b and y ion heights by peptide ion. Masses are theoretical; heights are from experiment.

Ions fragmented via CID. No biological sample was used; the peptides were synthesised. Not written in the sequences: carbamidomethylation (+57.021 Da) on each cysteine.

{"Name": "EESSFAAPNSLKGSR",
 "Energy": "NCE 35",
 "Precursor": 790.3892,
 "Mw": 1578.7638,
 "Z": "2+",
 "mz": [1450.729, 1405.659, 1321.686, 1318.627, 1261.606, 1234.654, 1147.622, 1133.511, 1020.427, 1000.553, 933.395, 929.516, 858.479, 819.352, 761.426, 725.868, 722.299, 703.333, 661.347, 651.262, 647.383, 631.307, 617.831, 580.225, 574.315, 560.352, 500.780, 465.262, 447.267, 433.157, 429.743, 381.217, 346.124, 319.172, 262.151, 259.092],
 "intensity": [1, 1, 2, 1, 1, 2, 7, 1, 1, 30, 1, 45, 100, 1, 5, 5, 4, 1, 28, 3, 4, 1, 6, 1, 5, 3, 2, 1, 5, 2, 3, 1, 2, 5, 1, 2],
 "ann": ["y14", "b14", "y13", "b13", "b12", "y12", "y11", "b11", "b10", "y10", "b9", "y9", "y8", "b8", "y7", "y14^2", "b7", "b14^2", "y13^2", "b6", "y6", "b12^2", "y12^2", "b5", "y11^2", "y5", "y10^2", "y9^2", "y4", "b4", "y8^2", "y7^2", "b3", "y3", "y2", "b2"]}

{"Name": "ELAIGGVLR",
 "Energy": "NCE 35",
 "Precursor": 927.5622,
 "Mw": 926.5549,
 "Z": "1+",
 "mz": [798.520, 753.451, 685.436, 640.366, 614.398, 541.298, 501.314, 484.277, 444.293, 427.255, 387.271, 314.171, 288.203],
 "intensity": [100, 4, 9, 12, 8, 4, 6, 14, 4, 4, 2, 3, 1],
 "ann": ["y8", "b8", "y7", "b7", "y6", "b6", "y5", "b5", "y4", "b4", "y3", "b3", "y2"]}

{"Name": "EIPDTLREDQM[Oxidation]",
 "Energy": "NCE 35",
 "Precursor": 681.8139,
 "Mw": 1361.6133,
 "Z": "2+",
 "mz": [1233.578, 1197.575, 1120.494, 1069.516, 1023.441, 954.489, 908.414, 825.446, 807.367, 694.282, 669.345, 617.293, 599.291, 560.751, 556.261, 538.181, 535.262, 512.224, 455.214, 413.227, 409.139, 404.187, 340.187, 294.112, 243.134],
 "intensity": [1, 6, 7, 4, 2, 2, 3, 2, 5, 5, 3, 14, 12, 100, 1, 4, 4, 2, 2, 2, 1, 2, 1, 3, 2],
 "ann": ["y10", "b10", "y9", "b9", "y8", "b8", "y7", "b7", "y6", "y5", "b6", "y10^2", "b10^2", "y9^2", "b5", "y4", "b9^2", "y8^2", "b4", "b7^2", "y3", "y6^2", "b3", "y2", "b2"]}

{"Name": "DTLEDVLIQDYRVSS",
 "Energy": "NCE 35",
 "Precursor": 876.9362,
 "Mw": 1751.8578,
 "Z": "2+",
 "mz": [1560.790, 1536.790, 1461.722, 1423.706, 1305.621, 1294.664, 1179.637, 1142.558, 1080.568, 1027.531, 967.484, 899.472, 854.400, 824.415, 819.423, 786.388, 780.899, 731.365, 726.342, 712.357, 673.304, 647.836, 611.315, 590.322, 574.235, 484.246, 459.209, 448.251, 427.704, 330.166, 292.150],
 "intensity": [11, 1, 32, 1, 16, 5, 3, 8, 20, 12, 27, 38, 43, 43, 2, 32, 63, 100, 23, 1, 19, 1, 13, 1, 4, 1, 3, 14, 1, 1, 3],
 "ann": ["b13", "y13", "b12", "y12", "b11", "y11", "y10", "b10", "y9", "b9", "y8", "b8", "y7", "b14^2", "y14^2", "b7", "b13^2", "b12^2", "y6", "y12^2", "b6", "y11^2", "y5", "y10^2", "b5", "y8^2", "b4", "y4", "y7^2", "b3", "y3"]}

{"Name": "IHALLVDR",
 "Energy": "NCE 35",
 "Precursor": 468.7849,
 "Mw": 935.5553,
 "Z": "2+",
 "mz": [823.478, 762.451, 686.420, 647.424, 615.382, 548.355, 502.298, 435.271, 412.243, 389.214, 381.729, 324.216, 322.187, 308.195, 290.146, 251.150, 175.119],
 "intensity": [1, 4, 100, 2, 22, 6, 11, 7, 53, 7, 1, 1, 17, 1, 2, 46, 3],
 "ann": ["y7", "b7", "y6", "b6", "y5", "b5", "y4", "b4", "y7^2", "y3", "b7^2", "b6^2", "b3", "y5^2", "y2", "b2", "y1"]}

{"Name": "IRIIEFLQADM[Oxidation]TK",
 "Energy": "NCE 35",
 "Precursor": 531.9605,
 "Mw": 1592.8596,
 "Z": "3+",
 "mz": [1098.514, 1013.614, 969.471, 885.556, 822.403, 772.472, 740.895, 724.384, 709.319, 673.860, 662.844, 625.403, 606.302, 600.343, 581.260, 549.760, 542.829, 510.223, 507.311, 496.361, 485.239, 443.281, 411.705, 395.196, 386.739, 383.277, 355.163, 313.205, 291.134, 270.192, 255.615, 248.160, 198.102, 192.142, 147.113],
 "intensity": [1, 1, 1, 24, 4, 51, 1, 7, 89, 5, 1, 14, 1, 4, 93, 3, 18, 100, 60, 22, 10, 96, 17, 4, 13, 1, 31, 2, 3, 1, 1, 4, 1, 1, 1],
 "ann": ["y9", "b8", "y8", "b7", "y7", "b6", "y12^2", "b12^2", "y6", "b11^2", "y11^2", "b5", "y10^2", "b10^2", "y5", "y9^2", "b9^2", "y4", "b8^2", "b4", "y8^2", "b7^2", "y7^2", "y3", "b6^2", "b3", "y6^2", "b5^2", "y5^2", "b2", "y4^2", "y2", "y3^2", "b3^2", "y1"]}